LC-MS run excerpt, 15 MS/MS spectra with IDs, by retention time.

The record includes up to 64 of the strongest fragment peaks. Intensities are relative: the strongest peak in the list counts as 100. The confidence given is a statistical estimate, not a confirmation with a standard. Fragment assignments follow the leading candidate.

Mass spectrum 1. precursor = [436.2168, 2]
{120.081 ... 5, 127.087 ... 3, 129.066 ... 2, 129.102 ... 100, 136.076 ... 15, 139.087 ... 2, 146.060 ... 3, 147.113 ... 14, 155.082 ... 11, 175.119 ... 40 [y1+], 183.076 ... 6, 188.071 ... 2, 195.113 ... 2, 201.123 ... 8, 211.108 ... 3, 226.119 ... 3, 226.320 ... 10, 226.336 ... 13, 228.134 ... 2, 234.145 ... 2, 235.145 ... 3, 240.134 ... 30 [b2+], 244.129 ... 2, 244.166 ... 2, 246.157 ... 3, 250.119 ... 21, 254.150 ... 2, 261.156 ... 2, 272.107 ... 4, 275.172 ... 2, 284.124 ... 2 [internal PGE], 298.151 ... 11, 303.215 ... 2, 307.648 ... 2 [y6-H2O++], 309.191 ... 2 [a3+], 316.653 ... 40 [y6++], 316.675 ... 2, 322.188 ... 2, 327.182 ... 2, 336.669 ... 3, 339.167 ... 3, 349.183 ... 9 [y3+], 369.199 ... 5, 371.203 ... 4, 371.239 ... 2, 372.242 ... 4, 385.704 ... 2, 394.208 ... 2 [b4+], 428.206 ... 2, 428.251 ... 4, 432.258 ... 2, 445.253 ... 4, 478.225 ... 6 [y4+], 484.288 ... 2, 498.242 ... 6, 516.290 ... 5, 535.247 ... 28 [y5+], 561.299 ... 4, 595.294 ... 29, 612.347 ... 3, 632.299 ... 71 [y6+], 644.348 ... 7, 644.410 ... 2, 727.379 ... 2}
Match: (-17.03)-QKPGESSR
Est. probability: 98%

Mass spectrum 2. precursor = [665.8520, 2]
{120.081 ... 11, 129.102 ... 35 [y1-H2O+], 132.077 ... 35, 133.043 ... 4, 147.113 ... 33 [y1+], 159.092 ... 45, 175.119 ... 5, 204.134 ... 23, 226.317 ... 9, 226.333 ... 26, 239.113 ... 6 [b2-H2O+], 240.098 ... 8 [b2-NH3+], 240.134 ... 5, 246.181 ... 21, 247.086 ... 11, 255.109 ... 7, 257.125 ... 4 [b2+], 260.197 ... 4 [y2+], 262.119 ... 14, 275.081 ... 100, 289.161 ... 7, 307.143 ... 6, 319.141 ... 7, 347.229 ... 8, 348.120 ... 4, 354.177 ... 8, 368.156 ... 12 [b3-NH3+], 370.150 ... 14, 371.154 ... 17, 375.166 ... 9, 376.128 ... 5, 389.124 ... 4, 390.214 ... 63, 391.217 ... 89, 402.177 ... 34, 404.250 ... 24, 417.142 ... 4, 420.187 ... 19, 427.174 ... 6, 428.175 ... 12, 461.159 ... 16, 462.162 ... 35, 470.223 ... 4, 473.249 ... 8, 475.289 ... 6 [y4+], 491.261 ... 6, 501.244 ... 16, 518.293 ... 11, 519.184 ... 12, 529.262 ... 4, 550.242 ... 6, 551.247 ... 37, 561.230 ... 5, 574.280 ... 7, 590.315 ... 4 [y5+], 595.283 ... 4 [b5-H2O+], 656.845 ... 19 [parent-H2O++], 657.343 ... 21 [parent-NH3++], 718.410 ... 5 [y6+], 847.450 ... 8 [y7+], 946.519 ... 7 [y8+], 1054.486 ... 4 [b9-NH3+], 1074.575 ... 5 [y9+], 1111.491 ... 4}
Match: QQQVEKDSQIK
Est. probability: 90%

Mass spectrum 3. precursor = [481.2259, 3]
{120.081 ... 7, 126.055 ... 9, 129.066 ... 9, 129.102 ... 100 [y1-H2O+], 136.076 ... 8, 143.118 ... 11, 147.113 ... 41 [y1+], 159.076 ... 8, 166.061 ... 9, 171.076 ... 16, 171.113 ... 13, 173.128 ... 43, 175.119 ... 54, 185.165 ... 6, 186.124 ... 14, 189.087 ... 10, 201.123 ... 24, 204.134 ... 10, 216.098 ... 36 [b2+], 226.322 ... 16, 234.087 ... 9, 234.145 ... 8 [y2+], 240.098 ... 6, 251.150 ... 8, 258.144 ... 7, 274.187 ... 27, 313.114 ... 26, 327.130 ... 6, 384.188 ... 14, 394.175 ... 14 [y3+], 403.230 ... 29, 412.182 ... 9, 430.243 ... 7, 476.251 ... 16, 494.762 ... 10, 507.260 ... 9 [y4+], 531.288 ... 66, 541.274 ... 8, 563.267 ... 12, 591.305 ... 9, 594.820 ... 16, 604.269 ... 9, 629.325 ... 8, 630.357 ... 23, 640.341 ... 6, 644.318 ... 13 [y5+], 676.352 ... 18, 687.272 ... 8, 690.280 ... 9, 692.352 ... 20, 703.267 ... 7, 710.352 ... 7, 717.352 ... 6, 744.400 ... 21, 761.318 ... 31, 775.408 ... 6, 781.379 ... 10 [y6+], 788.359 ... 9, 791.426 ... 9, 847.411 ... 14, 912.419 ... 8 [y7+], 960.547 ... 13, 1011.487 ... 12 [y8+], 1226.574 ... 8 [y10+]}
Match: SQSQVMHHIC(+57.02)SK
Est. probability: 99%
Likely interfering peptide: ESNVQEVR, 2+, precursor 480.74. Ions: y1+ 175.119, y2+ 274.187, y3+ 403.230, y4+ 531.288, y5+ 630.357, y6+ 744.400

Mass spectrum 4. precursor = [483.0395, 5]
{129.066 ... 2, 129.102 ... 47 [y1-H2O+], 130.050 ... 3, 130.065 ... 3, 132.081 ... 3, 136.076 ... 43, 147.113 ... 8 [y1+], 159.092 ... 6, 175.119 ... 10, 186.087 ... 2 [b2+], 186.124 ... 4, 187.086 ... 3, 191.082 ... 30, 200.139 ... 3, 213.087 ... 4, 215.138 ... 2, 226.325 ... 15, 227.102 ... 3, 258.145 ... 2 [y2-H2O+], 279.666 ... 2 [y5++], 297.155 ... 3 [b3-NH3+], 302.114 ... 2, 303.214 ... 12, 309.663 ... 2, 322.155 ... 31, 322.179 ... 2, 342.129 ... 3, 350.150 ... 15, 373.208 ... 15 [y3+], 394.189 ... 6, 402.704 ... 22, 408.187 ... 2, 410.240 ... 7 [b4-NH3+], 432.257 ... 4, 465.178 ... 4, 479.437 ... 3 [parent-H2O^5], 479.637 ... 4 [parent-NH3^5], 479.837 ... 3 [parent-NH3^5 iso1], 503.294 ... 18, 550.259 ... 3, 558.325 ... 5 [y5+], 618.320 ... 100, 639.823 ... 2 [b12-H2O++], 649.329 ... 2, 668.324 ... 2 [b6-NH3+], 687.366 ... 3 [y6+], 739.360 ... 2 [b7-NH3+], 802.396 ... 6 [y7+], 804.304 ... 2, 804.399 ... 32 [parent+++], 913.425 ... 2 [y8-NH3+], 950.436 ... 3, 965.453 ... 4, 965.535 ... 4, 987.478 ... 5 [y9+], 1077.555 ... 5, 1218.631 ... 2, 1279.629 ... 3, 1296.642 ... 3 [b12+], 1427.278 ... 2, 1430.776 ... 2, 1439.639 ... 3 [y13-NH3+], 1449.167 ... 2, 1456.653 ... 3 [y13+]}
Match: QGKLEEAAKPDEQGQDEGKPEK
Est. probability: 90%

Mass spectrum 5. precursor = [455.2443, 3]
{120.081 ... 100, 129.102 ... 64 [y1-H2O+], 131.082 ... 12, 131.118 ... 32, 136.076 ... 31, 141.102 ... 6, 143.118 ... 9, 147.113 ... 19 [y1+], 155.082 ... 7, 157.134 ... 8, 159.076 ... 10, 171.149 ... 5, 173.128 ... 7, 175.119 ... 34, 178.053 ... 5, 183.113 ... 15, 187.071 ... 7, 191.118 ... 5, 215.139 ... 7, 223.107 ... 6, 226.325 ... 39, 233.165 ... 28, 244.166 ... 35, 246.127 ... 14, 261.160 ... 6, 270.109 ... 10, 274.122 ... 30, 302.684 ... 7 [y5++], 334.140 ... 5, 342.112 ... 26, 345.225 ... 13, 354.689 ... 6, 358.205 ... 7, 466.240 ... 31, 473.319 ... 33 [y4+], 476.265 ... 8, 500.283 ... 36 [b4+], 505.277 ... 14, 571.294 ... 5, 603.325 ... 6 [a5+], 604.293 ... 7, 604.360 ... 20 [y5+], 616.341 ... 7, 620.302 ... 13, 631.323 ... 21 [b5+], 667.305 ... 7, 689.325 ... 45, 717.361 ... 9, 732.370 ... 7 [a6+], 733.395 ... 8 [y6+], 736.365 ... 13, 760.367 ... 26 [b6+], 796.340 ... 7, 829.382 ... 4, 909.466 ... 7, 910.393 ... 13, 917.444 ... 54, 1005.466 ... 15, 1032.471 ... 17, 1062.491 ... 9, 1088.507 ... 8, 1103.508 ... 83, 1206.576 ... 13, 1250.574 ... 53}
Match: LRTEMEMGLRK
Est. probability: 90%
Likely interfering peptide: LFADAEEEQRR, 3+, precursor 455.23. Ions: y1+ 175.119, b2+ 261.160, y5+ 717.361, y7+ 917.444, y8+ 1032.471, y9+ 1103.508, y10+ 1250.574

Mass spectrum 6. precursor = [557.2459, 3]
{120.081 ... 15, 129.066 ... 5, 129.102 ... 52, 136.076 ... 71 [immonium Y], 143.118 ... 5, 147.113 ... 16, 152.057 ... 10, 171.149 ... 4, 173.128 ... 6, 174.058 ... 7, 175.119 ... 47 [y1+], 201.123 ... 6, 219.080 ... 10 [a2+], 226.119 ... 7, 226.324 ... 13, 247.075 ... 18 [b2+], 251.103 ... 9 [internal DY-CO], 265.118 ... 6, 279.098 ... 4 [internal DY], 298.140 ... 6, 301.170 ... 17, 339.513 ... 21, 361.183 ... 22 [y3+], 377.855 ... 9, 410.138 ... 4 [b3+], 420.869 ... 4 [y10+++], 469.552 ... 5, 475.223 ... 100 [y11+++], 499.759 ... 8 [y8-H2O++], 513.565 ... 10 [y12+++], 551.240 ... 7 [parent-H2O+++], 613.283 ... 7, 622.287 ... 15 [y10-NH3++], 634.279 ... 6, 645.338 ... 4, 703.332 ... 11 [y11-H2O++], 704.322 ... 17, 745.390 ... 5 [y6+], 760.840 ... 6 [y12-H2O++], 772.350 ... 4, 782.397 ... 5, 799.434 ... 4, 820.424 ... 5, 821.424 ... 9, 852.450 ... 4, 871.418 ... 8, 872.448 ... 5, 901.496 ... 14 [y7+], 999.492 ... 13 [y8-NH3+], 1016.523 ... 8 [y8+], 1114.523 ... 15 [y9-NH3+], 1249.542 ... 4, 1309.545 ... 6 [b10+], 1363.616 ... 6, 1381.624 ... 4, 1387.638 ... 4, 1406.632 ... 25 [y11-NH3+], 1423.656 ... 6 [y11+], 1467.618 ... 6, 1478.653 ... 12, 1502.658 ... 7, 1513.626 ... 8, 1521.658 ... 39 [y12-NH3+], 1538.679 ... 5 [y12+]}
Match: MDYEDDRLRDGER
Est. probability: 99%

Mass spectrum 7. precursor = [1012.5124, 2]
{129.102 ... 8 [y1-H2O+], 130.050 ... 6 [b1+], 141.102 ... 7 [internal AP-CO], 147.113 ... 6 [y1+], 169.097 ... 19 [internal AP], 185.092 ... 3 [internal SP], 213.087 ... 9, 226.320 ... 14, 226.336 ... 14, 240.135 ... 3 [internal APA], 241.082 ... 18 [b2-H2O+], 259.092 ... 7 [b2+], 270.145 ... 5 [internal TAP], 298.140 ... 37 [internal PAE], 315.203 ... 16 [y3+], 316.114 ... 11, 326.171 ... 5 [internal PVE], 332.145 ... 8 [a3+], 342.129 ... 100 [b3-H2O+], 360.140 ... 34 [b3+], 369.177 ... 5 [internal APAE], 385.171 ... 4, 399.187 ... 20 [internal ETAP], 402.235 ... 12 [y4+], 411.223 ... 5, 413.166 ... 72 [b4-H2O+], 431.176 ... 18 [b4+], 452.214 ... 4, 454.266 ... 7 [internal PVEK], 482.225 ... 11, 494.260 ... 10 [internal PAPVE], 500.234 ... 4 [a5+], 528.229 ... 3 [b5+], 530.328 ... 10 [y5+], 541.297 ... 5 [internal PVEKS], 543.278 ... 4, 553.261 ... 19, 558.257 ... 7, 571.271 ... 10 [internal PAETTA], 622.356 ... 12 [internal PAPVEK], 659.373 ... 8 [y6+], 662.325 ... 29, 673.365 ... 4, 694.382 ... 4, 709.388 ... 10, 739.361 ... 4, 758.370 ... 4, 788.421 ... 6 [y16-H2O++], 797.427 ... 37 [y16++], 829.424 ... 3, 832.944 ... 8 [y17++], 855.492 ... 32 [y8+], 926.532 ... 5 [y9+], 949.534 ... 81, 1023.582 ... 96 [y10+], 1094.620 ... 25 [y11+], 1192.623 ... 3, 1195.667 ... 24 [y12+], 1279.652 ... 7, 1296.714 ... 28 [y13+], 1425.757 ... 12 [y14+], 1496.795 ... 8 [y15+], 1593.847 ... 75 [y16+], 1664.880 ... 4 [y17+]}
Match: (+42.01)-SETAPAETTAPAPVEKSPAK
Est. probability: 99%

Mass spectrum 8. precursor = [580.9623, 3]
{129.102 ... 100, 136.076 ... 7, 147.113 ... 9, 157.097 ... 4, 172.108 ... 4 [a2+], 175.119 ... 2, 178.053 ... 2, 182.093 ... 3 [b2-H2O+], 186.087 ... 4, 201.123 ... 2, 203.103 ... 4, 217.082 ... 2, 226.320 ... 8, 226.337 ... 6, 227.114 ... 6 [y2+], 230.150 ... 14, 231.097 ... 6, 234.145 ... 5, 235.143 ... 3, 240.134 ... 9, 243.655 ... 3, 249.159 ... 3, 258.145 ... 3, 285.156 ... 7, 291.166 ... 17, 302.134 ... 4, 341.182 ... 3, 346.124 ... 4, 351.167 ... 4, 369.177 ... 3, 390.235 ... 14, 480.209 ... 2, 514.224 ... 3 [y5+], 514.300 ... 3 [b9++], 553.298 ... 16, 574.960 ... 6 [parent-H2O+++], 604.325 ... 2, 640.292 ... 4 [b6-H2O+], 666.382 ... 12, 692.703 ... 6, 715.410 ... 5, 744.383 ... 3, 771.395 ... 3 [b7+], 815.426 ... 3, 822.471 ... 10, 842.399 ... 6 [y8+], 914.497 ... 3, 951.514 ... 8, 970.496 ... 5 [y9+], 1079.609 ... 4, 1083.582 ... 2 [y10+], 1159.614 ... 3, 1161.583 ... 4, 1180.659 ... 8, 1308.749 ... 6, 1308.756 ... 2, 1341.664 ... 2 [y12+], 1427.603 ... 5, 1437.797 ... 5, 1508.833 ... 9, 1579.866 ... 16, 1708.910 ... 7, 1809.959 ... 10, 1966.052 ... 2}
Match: QALSEEIKKAEGTEHA
Est. probability: 90%

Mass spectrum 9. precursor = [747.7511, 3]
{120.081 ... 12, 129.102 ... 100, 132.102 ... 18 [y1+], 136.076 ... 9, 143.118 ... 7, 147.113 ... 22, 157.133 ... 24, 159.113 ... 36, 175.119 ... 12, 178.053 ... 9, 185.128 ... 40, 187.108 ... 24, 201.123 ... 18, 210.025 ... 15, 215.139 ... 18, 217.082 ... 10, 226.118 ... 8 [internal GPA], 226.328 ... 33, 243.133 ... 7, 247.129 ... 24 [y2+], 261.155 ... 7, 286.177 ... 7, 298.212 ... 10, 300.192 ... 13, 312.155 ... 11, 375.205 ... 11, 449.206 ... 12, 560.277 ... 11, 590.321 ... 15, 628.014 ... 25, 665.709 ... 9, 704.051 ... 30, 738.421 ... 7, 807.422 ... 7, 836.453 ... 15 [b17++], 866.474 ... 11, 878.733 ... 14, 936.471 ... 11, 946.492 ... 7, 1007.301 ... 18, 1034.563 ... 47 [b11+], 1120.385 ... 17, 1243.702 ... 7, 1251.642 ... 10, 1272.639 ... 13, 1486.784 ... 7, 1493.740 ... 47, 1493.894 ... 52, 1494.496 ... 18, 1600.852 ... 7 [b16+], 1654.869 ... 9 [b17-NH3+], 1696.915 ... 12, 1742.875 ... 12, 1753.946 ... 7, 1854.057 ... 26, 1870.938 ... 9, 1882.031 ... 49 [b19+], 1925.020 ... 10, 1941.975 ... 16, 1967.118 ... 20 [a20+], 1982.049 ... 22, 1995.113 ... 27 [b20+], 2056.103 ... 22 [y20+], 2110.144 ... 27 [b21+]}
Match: KGPASPTRPAAPRPSEAPLLDL
Est. probability: 90%

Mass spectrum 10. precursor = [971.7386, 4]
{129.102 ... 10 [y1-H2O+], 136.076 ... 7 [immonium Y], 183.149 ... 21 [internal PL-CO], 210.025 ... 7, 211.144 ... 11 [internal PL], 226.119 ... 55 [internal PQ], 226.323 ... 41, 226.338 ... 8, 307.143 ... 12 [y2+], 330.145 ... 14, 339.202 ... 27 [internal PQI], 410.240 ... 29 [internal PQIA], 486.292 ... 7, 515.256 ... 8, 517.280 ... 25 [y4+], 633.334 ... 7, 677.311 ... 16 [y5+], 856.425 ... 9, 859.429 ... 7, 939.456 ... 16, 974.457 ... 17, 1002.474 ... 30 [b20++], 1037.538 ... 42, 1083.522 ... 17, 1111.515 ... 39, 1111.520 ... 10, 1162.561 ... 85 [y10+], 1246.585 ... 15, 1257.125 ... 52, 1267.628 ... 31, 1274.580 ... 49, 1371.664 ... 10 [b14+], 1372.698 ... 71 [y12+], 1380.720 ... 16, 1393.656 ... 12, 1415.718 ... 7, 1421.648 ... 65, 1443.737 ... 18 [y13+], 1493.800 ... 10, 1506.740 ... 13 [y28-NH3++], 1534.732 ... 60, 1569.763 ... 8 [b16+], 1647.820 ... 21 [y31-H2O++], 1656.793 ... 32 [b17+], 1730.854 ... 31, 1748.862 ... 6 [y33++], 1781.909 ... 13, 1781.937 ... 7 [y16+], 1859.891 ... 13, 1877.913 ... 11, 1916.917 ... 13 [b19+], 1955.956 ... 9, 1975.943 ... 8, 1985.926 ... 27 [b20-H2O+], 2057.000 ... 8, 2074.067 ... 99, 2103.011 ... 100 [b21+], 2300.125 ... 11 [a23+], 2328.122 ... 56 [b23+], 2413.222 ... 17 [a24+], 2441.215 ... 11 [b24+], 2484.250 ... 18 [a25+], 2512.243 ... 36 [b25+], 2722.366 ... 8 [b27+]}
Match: SGRSPSVSPDRGSTPTSPYSVPQIAPLPSSTLC(+57.02)PIC(+57.02)K
Est. probability: 90%
Likely interfering peptide: YLRAEPEDHYFLLTEPPLNTPENR, 3+, precursor 972.15. Ions: y4+ 515.256, b5+ 633.334, b7+ 859.429, b8+ 974.457, y9+ 1037.538, b9+ 1111.515, y11+ 1267.628, b10+ 1274.580, y12+ 1380.720, b11+ 1421.648, y13+ 1493.800, b12+ 1534.732, b15+ 1877.913

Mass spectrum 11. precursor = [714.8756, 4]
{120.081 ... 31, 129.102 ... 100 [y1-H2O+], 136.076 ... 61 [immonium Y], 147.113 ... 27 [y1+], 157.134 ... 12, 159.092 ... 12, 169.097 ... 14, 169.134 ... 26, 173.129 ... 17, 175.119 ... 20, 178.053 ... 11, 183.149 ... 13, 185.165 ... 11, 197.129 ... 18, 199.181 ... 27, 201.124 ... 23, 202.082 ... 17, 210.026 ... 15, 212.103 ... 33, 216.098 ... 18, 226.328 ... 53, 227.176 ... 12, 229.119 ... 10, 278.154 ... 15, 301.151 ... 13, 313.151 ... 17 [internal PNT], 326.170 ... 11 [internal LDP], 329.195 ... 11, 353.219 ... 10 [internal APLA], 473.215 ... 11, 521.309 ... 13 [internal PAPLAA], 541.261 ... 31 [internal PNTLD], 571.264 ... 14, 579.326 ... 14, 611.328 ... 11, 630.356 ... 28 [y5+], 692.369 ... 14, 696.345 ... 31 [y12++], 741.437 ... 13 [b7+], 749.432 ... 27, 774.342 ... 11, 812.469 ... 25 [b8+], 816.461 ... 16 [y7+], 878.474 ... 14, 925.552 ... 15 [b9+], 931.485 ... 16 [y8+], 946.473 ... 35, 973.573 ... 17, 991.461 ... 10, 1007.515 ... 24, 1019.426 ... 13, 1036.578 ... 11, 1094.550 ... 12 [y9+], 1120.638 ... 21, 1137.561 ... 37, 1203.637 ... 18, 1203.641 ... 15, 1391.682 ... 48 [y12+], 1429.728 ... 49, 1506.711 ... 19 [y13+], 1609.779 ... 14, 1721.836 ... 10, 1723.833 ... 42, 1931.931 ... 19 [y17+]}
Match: YKPAPLAALPNTLDPAEYDVSPETRK
Est. probability: 90%

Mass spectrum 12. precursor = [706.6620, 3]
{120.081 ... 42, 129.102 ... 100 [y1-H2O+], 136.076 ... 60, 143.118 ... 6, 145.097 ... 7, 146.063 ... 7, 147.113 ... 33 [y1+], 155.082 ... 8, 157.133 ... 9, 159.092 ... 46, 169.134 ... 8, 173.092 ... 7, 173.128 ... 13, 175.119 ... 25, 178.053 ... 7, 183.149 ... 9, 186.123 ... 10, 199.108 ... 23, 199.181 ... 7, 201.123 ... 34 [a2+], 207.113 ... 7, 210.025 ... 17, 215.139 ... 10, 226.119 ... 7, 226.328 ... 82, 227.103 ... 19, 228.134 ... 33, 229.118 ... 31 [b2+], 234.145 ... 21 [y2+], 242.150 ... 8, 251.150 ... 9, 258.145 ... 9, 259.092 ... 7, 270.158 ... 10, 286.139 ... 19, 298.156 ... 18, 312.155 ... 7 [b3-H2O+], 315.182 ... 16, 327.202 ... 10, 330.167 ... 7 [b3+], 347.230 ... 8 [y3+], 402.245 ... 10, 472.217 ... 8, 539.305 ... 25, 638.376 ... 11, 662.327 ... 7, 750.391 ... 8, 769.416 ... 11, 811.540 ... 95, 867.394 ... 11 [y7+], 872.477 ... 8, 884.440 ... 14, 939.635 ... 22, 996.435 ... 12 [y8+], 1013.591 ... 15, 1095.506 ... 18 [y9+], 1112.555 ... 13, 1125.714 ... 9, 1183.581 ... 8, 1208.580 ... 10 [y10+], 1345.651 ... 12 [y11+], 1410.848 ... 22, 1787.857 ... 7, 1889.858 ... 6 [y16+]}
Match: LDTAEDQHLVEMEEMLSK
Est. probability: 99%
Likely interfering peptide: DGIWKPTLVILR, 2+, precursor 705.93. Ions: y1+ 175.119, b3+ 286.139, b4+ 472.217, y7+ 811.540, y8+ 939.635, y9+ 1125.714

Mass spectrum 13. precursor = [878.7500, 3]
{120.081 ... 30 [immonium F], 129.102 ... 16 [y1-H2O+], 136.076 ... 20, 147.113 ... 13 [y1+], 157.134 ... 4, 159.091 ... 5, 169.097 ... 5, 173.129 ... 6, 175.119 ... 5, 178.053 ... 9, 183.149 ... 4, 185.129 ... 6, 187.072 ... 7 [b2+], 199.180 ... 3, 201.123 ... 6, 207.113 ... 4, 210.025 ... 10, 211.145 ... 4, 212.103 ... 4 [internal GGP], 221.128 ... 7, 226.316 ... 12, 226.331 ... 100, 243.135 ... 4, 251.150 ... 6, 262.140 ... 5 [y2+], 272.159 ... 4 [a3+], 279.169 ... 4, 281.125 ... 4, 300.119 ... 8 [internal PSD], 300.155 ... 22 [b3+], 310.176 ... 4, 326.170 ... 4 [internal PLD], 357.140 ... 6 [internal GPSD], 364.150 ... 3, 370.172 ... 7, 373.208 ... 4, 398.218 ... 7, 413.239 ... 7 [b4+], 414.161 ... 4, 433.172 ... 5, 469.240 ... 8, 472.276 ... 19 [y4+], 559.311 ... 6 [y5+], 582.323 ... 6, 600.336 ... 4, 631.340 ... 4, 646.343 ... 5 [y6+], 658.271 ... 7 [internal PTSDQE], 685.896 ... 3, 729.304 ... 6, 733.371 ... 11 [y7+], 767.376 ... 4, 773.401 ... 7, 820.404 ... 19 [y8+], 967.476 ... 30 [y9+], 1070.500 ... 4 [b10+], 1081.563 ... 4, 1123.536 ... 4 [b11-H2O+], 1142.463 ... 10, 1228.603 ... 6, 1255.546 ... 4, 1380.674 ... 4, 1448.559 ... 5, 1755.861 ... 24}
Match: EGLLPTSDQEAGGPSDIFSSSSPLDK
Est. probability: 90%

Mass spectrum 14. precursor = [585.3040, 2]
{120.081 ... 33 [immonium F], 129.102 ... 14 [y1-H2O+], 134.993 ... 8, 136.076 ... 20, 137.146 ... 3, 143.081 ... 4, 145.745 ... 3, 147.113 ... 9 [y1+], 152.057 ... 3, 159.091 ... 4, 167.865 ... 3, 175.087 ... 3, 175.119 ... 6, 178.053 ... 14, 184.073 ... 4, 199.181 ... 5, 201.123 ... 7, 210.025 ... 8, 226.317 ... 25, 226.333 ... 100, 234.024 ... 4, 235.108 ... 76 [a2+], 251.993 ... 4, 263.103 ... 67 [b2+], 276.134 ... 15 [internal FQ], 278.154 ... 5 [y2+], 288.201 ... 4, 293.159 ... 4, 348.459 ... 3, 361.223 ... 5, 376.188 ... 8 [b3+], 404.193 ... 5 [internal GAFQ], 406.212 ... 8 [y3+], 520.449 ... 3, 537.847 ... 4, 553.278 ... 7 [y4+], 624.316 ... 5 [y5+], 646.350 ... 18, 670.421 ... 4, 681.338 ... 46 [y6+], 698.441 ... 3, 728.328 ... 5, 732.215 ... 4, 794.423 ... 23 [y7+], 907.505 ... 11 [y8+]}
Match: DFLLGAFQMK
Est. probability: 99%

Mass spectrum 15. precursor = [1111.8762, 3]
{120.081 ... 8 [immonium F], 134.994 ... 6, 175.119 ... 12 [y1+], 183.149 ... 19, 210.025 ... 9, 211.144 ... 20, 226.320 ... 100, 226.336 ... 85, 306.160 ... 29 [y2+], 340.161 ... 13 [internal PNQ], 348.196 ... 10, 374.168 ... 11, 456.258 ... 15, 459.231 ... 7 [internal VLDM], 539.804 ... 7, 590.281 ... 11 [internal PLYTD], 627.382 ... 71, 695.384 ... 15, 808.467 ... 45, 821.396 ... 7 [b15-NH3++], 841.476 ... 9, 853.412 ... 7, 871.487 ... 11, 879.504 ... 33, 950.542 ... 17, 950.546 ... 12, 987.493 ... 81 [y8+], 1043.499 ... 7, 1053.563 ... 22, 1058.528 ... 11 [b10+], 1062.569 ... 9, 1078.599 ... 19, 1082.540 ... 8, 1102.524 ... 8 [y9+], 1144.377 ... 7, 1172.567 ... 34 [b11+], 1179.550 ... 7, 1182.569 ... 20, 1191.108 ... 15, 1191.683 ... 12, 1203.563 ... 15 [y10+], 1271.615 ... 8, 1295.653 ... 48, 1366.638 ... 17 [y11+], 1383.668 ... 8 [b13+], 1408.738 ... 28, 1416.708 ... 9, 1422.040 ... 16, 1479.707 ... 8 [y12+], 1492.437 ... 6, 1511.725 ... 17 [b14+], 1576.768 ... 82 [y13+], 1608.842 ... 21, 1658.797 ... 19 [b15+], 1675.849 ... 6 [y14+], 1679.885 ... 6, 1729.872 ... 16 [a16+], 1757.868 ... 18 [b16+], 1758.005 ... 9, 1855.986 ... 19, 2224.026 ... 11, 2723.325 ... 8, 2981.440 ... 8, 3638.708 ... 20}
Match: SSSGMPIRIENPNQFVPLYTDPQEVLDMR
Est. probability: 90%

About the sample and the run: Organism of origin: Rattus norvegicus. Visual cortex homogenized in 8 M urea, reduced, alkylated, trypsin digested, C18 cleanup; nanoLC on PepMap Neo C18 with Orbitrap Exploris 480, positive mode, DDA (90 min gradient) and DIA (60 min, variable 8 m/z windows). Sample details: strain: Brown Norway; material: visual cortex. Proteolysis was carried out with trypsin. The peptides were measured on Orbitrap Exploris 480.